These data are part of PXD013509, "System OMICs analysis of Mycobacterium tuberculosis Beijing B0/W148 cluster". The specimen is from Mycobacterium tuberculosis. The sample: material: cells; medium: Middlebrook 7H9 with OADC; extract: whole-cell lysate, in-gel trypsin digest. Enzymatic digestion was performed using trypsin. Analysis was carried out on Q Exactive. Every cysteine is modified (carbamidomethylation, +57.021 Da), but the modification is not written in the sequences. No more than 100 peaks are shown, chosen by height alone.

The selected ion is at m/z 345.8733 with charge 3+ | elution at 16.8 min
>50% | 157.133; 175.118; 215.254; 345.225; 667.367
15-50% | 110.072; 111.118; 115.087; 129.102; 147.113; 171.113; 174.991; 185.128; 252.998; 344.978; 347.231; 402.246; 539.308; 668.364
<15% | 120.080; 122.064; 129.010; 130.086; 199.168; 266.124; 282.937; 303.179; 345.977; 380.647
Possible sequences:
#1 LAAIGAHVQR	0.99
Formula: C45H78N16O12; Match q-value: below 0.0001; Source protein: Acyl-AMP synthetase (fadD31, A0A0E7Z9C5); Protein's organism: Mycobacterium tuberculosis
Peaks accounted for: 110.07 (Imm-H); 157.13 (a2); 171.11 (int. IG); 175.12 (y1); 185.13 (b2); 266.12 (int. GAH); 303.18 (y2); 402.25 (y3); 539.31 (y4); 667.37 (y6); 668.36 (y6 13C)